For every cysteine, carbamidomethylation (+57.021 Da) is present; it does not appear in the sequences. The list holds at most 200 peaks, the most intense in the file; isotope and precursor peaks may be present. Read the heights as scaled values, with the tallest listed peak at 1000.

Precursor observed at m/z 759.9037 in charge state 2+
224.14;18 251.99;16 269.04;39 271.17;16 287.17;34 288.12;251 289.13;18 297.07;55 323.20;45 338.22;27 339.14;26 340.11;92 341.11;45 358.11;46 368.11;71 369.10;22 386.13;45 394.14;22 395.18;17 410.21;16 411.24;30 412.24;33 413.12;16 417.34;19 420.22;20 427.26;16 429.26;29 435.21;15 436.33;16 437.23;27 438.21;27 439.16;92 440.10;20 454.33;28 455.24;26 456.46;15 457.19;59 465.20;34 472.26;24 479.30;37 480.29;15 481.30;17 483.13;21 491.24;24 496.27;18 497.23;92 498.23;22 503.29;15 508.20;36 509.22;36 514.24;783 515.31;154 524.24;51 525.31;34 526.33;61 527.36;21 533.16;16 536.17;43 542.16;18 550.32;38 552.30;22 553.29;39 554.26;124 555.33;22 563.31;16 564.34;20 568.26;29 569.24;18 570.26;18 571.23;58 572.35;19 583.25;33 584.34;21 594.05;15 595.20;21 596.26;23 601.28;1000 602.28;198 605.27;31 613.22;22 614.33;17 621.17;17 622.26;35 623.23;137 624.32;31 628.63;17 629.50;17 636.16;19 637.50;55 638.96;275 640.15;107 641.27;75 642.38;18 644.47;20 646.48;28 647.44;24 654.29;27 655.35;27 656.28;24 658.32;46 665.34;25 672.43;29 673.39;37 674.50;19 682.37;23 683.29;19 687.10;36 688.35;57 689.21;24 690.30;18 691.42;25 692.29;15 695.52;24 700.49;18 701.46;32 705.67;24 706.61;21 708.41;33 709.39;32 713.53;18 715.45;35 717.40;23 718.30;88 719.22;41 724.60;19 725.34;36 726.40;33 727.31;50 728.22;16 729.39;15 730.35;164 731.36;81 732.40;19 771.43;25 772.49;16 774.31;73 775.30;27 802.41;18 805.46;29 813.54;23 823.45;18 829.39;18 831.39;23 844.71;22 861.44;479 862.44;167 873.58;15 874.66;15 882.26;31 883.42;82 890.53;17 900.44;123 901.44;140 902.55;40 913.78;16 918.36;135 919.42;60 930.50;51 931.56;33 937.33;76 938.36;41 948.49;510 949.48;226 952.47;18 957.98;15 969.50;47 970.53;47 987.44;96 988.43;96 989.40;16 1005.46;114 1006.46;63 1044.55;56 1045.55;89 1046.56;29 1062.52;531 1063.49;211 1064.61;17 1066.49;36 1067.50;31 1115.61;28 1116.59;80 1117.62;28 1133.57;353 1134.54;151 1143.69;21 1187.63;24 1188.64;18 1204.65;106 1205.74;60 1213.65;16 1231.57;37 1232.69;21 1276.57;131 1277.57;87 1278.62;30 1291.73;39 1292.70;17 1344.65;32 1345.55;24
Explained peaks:
y2: 288.12
y4: 514.24
y5: 601.28
y7: 861.44
y8: 948.49
y9: 1062.52
y10: 1133.57
y11: 1204.65
b5: 386.13
b6: 457.19
b7: 571.23
b8: 658.32
b9: 771.43
b10: 918.36
b11: 1005.46
b13: 1231.57
y4-NH3: 497.23
y5-H2O: 583.25
y6-H2O: 730.35
y8-H2O: 930.50
y9-H2O: 1044.55
y9-NH3: 1045.55
b4-H2O: 297.07
b5-H2O: 368.11
b6-H2O: 439.16
b7-H2O: 553.29
b7-NH3: 554.26
b10-H2O: 900.44
b10-NH3: 901.44
b11-H2O: 987.44
a4: 287.17
a6: 429.26
b5-H2O isotope: 369.10
b6-H2O isotope: 440.10
y4-NH3 isotope: 498.23
y4 isotope: 515.31
b7-NH3 isotope: 555.33
b7 isotope: 572.35
y5 isotope: 602.28
b9 isotope: 772.49
y7 isotope: 862.44
b10-NH3 isotope: 902.55
b10 isotope: 919.42
y8-H2O isotope: 931.56
y8 isotope: 949.48
b11 isotope: 1006.46
y9-NH3 isotope: 1046.56
y9 isotope: 1063.49
y10 isotope: 1134.54
y11 isotope: 1205.74
b13 isotope: 1232.69
Proposed sequence: VGASAANSIFSPEIR - 0.90
Precursor mass error: +5.9 ppm | Explained intensity: 60% | Bond coverage: 9 of 14 | Protein: P110 membrane protein (p110, Q600G1) | Protein's organism: Mesomycoplasma hyopneumoniae | Order taken from the database: V1-S4, P12-E13, I14-R15

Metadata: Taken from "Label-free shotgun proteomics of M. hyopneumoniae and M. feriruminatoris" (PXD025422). The study covers Mesomycoplasma hyopneumoniae 232 and Mycoplasma feriruminatoris. Sample conditions: strain: 232; material: cells; medium: Hayflick medium without glucose with 0.5% sodium pyruvate; time: 48 h growth. The protease here was trypsin. These are CID spectra acquired on LTQ Orbitrap Velos. Fragment m/z values are accurate only to about 0.5.